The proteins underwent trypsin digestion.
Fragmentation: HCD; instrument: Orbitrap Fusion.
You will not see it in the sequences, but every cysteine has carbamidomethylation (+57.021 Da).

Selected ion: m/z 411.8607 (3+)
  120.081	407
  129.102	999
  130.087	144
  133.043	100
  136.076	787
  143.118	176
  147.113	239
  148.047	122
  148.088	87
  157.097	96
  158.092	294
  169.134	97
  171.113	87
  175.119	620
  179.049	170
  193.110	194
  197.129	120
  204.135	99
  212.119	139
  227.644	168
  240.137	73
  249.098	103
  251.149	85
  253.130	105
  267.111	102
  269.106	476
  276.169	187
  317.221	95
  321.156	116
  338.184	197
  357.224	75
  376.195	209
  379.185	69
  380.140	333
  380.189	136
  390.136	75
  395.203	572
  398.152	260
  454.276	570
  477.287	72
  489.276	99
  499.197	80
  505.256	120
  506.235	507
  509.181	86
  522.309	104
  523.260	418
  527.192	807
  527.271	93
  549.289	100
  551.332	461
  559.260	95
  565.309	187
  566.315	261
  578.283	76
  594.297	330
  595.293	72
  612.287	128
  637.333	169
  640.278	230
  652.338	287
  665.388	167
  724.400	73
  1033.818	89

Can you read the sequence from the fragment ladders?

Taking the precursor at m/z 411.8607 with its charge of 3+, we get a neutral mass of 1232.560 Da.

In the y series, reading runs from the C-terminus and begins at water plus a proton (19.018):
y1 175.119: +156.101 = R
y2 338.184: +163.065 = Y
y3 395.203: +57.019 = G
y4 523.260: +128.057 = Q
y5 594.297: +71.037 = A
From the last y ion to the intact peptide (MH+): 639.27 = residues left unassigned

b ions, from the N-terminus, starting at a proton (1.007):
b2 269.106: +268.099 = a gap (could be H + M, in either order)
b3 398.152: +129.046 = E
b4 527.192: +129.040 = E
b5 640.278: +113.086 = L/I

Combined: <gap 268.099>EELAQGYR. These steps give only the mass of each gap. L is written for L/I.

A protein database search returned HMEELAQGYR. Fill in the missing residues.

The gap of 268.099 is HM, calculated 268.099.
Peptide mass: 1232.561 Da (calculated).

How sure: confident, 99%
Assigned peaks:
136.076	imm Y
158.092	y1-NH3
175.119	y1
269.106	b2
321.156	y2-NH3
338.184	y2
380.140	b3-H2O
390.136	internal MEE
395.203	y3
398.152	b3
499.197	a4
505.256	y4-H2O
506.235	y4-NH3
509.181	b4-H2O
523.260	y4
527.192	b4
594.297	y5
640.278	b5